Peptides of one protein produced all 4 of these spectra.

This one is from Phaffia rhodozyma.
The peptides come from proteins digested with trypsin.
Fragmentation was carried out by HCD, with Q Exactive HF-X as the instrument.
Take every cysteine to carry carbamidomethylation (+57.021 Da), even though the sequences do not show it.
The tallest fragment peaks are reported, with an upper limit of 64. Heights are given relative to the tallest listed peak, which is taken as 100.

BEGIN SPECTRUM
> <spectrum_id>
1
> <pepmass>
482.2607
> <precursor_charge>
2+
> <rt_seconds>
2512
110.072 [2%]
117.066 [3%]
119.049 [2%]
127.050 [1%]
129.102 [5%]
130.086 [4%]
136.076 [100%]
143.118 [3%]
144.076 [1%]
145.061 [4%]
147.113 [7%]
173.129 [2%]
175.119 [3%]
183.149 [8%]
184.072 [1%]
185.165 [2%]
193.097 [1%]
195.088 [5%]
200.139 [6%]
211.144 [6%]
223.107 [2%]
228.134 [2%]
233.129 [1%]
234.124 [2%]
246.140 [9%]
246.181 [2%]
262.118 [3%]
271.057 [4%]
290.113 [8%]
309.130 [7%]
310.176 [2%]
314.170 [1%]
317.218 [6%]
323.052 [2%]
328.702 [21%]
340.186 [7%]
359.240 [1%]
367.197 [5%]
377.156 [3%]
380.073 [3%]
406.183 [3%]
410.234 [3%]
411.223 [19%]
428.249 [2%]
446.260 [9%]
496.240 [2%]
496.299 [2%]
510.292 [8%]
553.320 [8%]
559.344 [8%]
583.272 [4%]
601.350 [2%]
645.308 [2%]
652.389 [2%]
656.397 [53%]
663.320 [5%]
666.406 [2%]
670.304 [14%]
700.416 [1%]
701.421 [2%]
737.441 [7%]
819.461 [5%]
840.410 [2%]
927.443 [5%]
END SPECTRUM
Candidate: GSYPIEAVK (confidence 99%)
Peak annotations: 117.07 (a2), 127.05 (b2-18), 129.10 (y1-18), 130.09 (y1-17), 136.08 (imm Y), 145.06 (b2), 147.11 (y1), 183.15 (int(PI-28)), 211.14 (int(PI)), 246.18 (y2), 290.11 (b3-18), 314.17 (int(IEA)), 317.22 (y3), 328.70 (y6^2), 340.19 (int(PIE)), 410.23 (y7^2), 411.22 (int(PIEA)), 428.25 (y4-18), 446.26 (y4), 510.29 (int(PIEAV)), 559.34 (y5), 656.40 (y6), 819.46 (y7)
Likely also present: GHNPISGISSEGYK, charge 3, m/z 482.57; its peaks: 195.09 (b2), 309.13 (b3), 310.18 (y2), 367.20 (y3), 406.18 (b4), 496.24 (y4), 583.27 (y5), 663.32 (b7), 670.30 (y6), 840.41 (y8), 927.44 (y9)

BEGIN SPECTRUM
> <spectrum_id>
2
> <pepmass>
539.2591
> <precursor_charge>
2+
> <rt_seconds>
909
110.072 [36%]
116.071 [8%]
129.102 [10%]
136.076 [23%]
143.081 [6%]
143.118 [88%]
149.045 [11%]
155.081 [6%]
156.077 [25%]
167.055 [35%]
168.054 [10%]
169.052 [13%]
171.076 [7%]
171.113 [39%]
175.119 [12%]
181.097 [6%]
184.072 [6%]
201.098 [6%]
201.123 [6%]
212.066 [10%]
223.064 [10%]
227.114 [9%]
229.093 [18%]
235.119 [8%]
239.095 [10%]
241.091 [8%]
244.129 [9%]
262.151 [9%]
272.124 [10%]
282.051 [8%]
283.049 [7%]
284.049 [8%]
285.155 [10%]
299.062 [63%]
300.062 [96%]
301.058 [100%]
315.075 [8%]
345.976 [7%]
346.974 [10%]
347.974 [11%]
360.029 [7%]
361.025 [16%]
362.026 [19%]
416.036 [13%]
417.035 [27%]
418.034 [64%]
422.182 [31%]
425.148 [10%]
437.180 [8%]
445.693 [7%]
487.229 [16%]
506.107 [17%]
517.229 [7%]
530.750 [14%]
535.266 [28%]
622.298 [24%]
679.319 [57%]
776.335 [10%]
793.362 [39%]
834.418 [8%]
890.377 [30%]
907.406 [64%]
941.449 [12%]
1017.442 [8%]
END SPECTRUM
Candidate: AVNNGSLCSR (confidence 99%)
Peak annotations: 143.12 (a2), 171.11 (b2), 175.12 (y1), 262.15 (y2), 285.16 (b3), 422.18 (y3), 445.69 (y8-17^2), 530.75 (prec-17^2), 535.27 (y4), 622.30 (y5), 679.32 (y6), 776.34 (y7-17), 793.36 (y7), 890.38 (y8-17), 907.41 (y8)

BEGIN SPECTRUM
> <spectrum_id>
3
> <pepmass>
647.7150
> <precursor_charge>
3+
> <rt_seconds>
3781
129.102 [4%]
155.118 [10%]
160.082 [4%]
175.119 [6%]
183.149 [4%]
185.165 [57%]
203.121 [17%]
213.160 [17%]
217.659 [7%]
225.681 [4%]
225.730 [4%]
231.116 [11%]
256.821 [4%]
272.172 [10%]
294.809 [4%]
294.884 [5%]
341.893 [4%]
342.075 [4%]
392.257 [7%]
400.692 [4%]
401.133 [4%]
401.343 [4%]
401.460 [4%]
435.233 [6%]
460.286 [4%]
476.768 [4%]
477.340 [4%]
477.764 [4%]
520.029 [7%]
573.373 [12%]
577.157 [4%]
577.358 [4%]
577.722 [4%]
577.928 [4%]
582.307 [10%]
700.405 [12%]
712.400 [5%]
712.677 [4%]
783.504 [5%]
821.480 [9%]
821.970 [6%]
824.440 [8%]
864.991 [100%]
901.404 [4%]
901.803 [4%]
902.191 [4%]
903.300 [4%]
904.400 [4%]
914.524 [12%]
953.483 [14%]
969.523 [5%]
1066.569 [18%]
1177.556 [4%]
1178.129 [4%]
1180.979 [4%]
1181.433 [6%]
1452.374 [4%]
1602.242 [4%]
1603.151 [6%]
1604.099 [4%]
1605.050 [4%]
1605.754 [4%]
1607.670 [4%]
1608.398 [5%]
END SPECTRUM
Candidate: LVSK[+114.0429]YRPEAPILVVSR (confidence 99%)
Peak annotations: 175.12 (y1), 185.17 (a2), 213.16 (b2), 392.26 (y7^2), 460.29 (y4), 573.37 (y5), 700.41 (y12^2), 783.50 (y7), 821.48 (y13^2), 864.99 (y14^2), 914.52 (y15^2)

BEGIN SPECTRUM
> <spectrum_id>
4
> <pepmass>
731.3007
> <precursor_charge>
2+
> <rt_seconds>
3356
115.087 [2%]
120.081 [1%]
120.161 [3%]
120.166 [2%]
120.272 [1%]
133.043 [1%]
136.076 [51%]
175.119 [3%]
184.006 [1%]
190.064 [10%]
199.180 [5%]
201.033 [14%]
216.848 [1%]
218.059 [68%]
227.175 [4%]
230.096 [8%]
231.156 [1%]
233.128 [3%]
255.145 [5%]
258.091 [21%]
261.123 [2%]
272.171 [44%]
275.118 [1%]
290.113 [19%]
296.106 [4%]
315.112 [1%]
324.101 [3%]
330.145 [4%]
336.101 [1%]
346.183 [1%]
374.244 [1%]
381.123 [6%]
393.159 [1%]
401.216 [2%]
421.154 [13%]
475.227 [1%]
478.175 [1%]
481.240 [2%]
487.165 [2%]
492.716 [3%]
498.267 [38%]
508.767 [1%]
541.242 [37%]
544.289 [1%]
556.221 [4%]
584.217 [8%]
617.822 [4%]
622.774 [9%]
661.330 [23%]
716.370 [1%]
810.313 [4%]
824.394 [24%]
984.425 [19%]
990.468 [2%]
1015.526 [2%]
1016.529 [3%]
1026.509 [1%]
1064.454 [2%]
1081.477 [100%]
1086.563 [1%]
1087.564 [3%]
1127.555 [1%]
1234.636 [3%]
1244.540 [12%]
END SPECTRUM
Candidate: GCYPCYYPEPR (confidence 99%)
Peak annotations: 133.04 (imm C(cam)), 136.08 (imm Y), 175.12 (y1), 190.06 (a2), 218.06 (b2), 230.10 (int(PC-28)), 233.13 (int(YP-28)), 255.15 (y2-17), 258.09 (int(PC)), 261.12 (int(YP)), 272.17 (y2), 296.11 (int(CY-28)), 324.10 (int(CY)), 381.12 (b3), 401.22 (y3), 421.15 (int(CYP)), 478.18 (b4), 481.24 (y4-17), 487.17 (int(CYY)), 492.72 (y7^2), 498.27 (y4), 541.24 (y8^2), 584.22 (int(YPCY)), 622.77 (y9^2), 661.33 (y5), 810.31 (int(PCYYPE)), 824.39 (y6), 984.43 (y7), 1064.45 (y8-17), 1081.48 (y8), 1244.54 (y9)

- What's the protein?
  Pyruvate kinase (A0A0F7SM74).

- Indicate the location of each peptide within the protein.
  AVNNGSLCSR (181-190), GSYPIEAVK (352-360), LVSKYRPEAPILVVSR (424-439), GCYPCYYPEPR (452-462).

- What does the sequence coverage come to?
  46 of 534 residues; coverage 9%.